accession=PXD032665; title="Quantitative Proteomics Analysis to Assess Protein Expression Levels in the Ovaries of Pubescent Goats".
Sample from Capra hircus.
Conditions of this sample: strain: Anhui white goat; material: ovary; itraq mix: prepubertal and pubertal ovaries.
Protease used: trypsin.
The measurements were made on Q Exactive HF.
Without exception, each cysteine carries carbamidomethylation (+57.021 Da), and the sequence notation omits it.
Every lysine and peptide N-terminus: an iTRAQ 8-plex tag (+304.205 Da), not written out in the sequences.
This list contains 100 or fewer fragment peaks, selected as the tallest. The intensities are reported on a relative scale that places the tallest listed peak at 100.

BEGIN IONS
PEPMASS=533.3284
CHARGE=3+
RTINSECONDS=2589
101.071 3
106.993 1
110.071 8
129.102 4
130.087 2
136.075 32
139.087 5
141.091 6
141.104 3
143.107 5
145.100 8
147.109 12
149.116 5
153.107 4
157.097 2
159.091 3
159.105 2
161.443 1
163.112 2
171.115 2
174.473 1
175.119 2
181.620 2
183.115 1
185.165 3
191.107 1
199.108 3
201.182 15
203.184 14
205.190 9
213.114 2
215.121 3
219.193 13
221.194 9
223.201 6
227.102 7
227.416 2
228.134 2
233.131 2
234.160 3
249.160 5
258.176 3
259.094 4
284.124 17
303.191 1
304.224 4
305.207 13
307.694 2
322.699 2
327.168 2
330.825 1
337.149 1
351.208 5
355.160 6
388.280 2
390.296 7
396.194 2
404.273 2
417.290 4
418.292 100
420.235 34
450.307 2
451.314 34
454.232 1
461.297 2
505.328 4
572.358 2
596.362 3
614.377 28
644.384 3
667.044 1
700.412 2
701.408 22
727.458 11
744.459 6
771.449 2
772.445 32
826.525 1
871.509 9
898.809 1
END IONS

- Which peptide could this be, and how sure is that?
  LPEGAVLYK 0.99

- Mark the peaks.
  y1 at 451.314; y2 at 614.377; y2++ at 307.694; y3 at 727.458; y4 at 826.525; b1 at 418.292; b3 at 644.384; b4 at 701.408; b5 at 772.445; b6 at 871.509; y2-H2O at 596.362; a1 at 390.296; internal-PE-CO at 199.108; internal-PE at 227.102; internal-GAV at 228.134; internal-PEG at 284.124; internal-PEGA at 355.160; imm(Y) at 136.075; cleaved tag at 305.207

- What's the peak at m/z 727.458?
  m/z 727.458 is identified as y3, representing the last 3 residues (LYK), charge 1+.

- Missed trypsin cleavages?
  No missed cleavages.